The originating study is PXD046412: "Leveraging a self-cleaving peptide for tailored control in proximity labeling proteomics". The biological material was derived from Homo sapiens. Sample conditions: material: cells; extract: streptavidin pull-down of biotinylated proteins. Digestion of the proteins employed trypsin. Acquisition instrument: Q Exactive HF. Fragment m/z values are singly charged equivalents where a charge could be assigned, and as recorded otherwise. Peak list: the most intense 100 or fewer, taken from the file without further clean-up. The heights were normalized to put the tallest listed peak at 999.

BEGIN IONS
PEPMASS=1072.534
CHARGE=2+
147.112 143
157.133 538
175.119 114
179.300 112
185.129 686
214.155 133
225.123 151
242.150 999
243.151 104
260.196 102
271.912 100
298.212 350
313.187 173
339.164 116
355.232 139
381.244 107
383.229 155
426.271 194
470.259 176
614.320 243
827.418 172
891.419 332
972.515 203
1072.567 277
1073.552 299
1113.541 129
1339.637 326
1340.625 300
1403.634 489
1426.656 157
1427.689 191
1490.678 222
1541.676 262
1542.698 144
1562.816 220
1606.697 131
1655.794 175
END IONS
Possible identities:
* AILQLDSPESAQSM(ox)YSFLK 90%
Molecular formula: C95H150N22O32S | Intensity explained: 38% | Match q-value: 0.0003 | Protein match: Zinc finger protein 638 (ZNF638, Q14966) | Residues: 1046-1064 | Protein's organism: Homo sapiens | Stretches of unproven order: A1-I2, L5-D6, P8-Q12, S13-F17
Peaks accounted for: 147.11 is y1, 157.13 is a2, 185.13 is b2, 260.20 is y2, 298.21 is b3, 355.23 is internal ILQ, 426.27 is b4, 470.26 is internal LQLD, 891.42 is y7, 1403.63 is y12, 1490.68 is y13